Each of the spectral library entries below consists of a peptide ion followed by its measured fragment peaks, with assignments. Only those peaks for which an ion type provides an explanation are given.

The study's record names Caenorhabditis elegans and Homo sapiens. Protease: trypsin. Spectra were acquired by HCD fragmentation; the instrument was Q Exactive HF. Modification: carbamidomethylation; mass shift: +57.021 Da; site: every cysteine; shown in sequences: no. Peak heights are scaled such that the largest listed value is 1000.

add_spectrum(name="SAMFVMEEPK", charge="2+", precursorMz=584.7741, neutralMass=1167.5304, mass_to_charge=np.array([84.045,84.082,102.055,104.053,120.081,129.103,130.087,131.082,147.113,159.076,226.157,244.166,290.117,355.199,633.291,732.364,879.435]), rel_int=np.array([171,225,185,702,1000,406,198,283,438,259,106,733,136,150,200,222,165]), label=["immonium E-H2O","immonium K-NH3","immonium E","immonium M","immonium F","y(1)-H2O","y(1)-NH3","a(2)","y(1)","b(2)","y(2)-H2O","y(2)","b(3)","y(3)-H2O","y(5)","y(6)","y(7)"])
How sure: 99%

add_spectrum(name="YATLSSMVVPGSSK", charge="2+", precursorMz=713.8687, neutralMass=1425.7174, mass_to_charge=np.array([129.103,130.086,136.076,147.113,169.134,173.092,187.144,197.128,201.123,207.113,215.140,234.144,235.108,242.114,306.111,318.145,321.176,329.145,336.155,378.199,405.179,431.229,457.240,475.252,574.320,673.389,804.427,891.464,978.497,1091.577]), rel_int=np.array([96,34,366,74,52,38,155,55,34,225,61,43,263,30,37,245,42,48,180,42,109,28,88,1000,134,53,56,85,140,43]), label=["y(1)-H2O","y(1)-NH3","immonium Y","y(1)","internal-VP-CO","internal-AT","internal-TL-CO","internal-VP","internal-LS","a(2)","internal-TL","y(2)","b(2)","internal-PGS","internal-SSM","b(3)-H2O","y(3)","internal-PGSS","b(3)","y(4)","internal-SSMV","b(4)-H2O","y(5)-H2O","y(5)","y(6)","y(7)","y(8)","y(9)","y(10)","y(11)"])
How sure: 99%

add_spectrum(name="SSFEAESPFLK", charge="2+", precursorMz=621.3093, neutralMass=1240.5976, mass_to_charge=np.array([86.097,102.055,120.081,129.103,130.087,147.077,147.113,175.072,207.113,235.107,249.124,260.197,277.118,304.130,504.320,591.350,791.431,920.469]), rel_int=np.array([449,80,1000,153,112,61,189,55,75,55,101,62,94,112,105,64,153,86]), label=["immonium L/I","immonium E","immonium F","y(1)-H2O","y(1)-NH3","a(2)","y(1)","b(2)","internal-SF-CO","internal-SF","internal-FE-CO","y(2)","internal-FE","b(3)-H2O","y(4)","y(5)","y(7)","y(8)"])
How sure: 99%

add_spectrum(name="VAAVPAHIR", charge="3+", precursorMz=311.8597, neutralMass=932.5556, mass_to_charge=np.array([70.066,72.081,86.097,110.072,115.087,141.102,143.082,143.118,169.097,171.113,175.119,197.128,213.135,242.150,248.652,288.203,297.179,306.155,408.235,425.262,496.300,576.324,593.352]), rel_int=np.array([147,1000,283,79,50,75,111,342,52,100,103,45,91,24,36,55,339,54,24,109,128,30,397]), label=["immonium P","immonium V","immonium L/I","immonium H","internal-AA-CO","internal-PA-CO","internal-AA","a(2)","internal-PA","b(2)","y(1)","internal-VP","y(3)++","b(3)","y(4)++","y(2)","y(5)++","internal-PAH","y(3)-NH3","y(3)","y(4)","y(5)-NH3","y(5)"])
How sure: 99%